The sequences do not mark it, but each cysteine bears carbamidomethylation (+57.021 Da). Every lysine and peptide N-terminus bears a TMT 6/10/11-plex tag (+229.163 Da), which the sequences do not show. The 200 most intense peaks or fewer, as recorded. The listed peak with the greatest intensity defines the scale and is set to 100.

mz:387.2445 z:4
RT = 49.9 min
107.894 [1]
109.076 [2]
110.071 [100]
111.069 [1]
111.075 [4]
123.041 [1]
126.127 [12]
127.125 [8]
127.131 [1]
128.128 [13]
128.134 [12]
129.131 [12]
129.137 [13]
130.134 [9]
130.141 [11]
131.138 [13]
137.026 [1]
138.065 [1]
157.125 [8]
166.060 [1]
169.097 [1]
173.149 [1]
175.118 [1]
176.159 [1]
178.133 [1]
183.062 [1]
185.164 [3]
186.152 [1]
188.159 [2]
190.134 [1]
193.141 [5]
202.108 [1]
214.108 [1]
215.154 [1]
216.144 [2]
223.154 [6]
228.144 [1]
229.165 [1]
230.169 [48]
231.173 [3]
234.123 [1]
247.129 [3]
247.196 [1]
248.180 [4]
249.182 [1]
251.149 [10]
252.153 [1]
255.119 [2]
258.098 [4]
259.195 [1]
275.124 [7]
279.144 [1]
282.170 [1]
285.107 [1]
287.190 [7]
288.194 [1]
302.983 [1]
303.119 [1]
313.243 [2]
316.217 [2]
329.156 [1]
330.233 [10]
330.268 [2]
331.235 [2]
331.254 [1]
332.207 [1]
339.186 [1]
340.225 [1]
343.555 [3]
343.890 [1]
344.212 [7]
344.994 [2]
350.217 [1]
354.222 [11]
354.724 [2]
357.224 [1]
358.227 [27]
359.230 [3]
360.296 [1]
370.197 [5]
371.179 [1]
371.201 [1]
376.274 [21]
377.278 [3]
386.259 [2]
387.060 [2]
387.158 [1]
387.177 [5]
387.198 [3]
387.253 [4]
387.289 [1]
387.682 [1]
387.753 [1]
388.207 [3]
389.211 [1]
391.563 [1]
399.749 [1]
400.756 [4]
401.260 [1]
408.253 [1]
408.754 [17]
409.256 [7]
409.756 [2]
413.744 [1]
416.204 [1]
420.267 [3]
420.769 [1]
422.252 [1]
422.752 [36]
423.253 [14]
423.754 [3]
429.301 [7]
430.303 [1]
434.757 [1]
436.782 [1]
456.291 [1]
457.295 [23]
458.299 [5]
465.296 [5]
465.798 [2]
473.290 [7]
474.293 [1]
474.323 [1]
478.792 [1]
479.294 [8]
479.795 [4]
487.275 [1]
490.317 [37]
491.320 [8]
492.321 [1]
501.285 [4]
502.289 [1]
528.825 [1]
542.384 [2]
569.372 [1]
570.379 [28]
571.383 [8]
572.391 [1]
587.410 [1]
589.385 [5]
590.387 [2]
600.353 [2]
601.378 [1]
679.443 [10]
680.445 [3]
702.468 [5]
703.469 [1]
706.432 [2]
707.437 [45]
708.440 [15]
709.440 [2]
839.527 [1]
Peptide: GAVLHHLVNK (near certain, 99%)
Modified residues: only the fixed ones; Monoisotopic mass: 1544.9557 Da; Mass error: -4.4 ppm; Share of listed intensity explained: 81%; Bond coverage: 9 of 9; Protein match: Chromosome alignment-maintaining phosphoprotein 1 (Champ1, Q8K327); Position in protein: 712-721; Organism: Mus musculus
Fragment annotation: 110.07 -> imm H, 111.08 -> imm H isotope, 126.13 -> tag reporter, 127.13 -> tag reporter, 127.13 -> tag reporter, 128.13 -> tag reporter, 128.13 -> tag reporter, 129.13 -> tag reporter, 129.14 -> tag reporter, 130.13 -> tag reporter, 130.14 -> tag reporter, 131.14 -> tag reporter, 223.15 -> int(LH-CO), 230.17 -> intact tag, 231.17 -> intact tag isotope, 247.13 -> int(HH-CO), 251.15 -> int(LH), 252.15 -> int(LH) isotope, 259.20 -> a(1), 275.12 -> int(HH), 282.17 -> b(6)+++, 287.19 -> b(1), 288.19 -> b(1) isotope, 330.23 -> a(2), 331.24 -> a(2) isotope, 350.22 -> int(VLH), 354.22 -> b(5)++, 354.72 -> b(5)++ isotope, 358.23 -> b(2), 359.23 -> b(2) isotope, 376.27 -> y(1), 377.28 -> y(1) isotope, 388.21 -> int(LHH), 389.21 -> int(LHH) isotope, 413.74 -> b(6)-H2O++, 420.27 -> y(5)++, 420.77 -> y(5)++ isotope, 422.75 -> b(6)++, 423.25 -> b(6)++ isotope, 423.75 -> b(6)++ 2nd isotope, 429.30 -> a(3), 430.30 -> a(3) isotope, 457.30 -> b(3), 458.30 -> b(3) isotope, 473.29 -> y(2)-NH3, 474.29 -> y(2)-NH3 isotope, 479.29 -> b(7)++, 479.80 -> b(7)++ isotope, 487.28 -> int(VLHH), 490.32 -> y(2), 491.32 -> y(2) isotope, 492.32 -> y(2) 2nd isotope, 528.83 -> b(8)++, 542.38 -> a(4), 570.38 -> b(4), 571.38 -> b(4) isotope, 572.39 -> b(4) 2nd isotope, 589.39 -> y(3), 590.39 -> y(3) isotope, 679.44 -> a(5), 680.45 -> a(5) isotope, 702.47 -> y(4), 703.47 -> y(4) isotope, 707.44 -> b(5), 708.44 -> b(5) isotope, 709.44 -> b(5) 2nd isotope, 839.53 -> y(5)

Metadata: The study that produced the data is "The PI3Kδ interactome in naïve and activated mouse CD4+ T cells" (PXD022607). The sample derives from Mus musculus. The sample: material: CD4+ T cell blasts; extract: streptavidin affinity purification; mixed: p110δ-AviTag vs control pull-down, unstimulated vs TCR-stimulated. The digest was prepared with trypsin. Instrument: Q Exactive Plus, HCD.